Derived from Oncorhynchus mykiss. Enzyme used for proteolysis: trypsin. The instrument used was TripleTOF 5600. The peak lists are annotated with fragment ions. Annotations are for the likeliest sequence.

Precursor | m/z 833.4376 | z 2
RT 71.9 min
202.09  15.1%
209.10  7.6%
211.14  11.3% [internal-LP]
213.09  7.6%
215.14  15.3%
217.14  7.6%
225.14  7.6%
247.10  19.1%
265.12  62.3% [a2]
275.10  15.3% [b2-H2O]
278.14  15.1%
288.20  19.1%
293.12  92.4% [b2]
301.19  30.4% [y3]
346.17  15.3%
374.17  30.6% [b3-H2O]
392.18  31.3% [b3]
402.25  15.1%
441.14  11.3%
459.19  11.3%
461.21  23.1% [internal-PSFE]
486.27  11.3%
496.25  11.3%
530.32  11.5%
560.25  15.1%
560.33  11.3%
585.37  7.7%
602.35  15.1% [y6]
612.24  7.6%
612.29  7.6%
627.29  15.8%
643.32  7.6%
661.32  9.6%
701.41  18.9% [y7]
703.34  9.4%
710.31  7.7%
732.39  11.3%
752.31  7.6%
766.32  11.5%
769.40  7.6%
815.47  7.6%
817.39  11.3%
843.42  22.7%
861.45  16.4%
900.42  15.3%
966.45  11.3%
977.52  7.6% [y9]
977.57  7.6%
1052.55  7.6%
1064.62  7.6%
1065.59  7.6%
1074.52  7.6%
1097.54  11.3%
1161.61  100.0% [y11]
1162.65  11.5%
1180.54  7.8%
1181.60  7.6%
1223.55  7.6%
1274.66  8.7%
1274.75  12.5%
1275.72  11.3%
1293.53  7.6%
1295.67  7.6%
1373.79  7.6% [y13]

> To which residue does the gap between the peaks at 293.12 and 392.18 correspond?
The gap comes to 99.06. The residue that fits is valine (V), residue mass 99.07.

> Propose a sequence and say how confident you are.
#1 EYVLPSFEVSLTPGK, near certain, 99%

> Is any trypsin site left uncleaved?
The peptide contains none.

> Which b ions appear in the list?
b2 and b3.

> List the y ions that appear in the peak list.
y3, y6, y7, y9, y11 and y13.

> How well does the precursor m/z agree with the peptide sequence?
With a calculated m/z of 833.4403, the error comes to -3.3 ppm.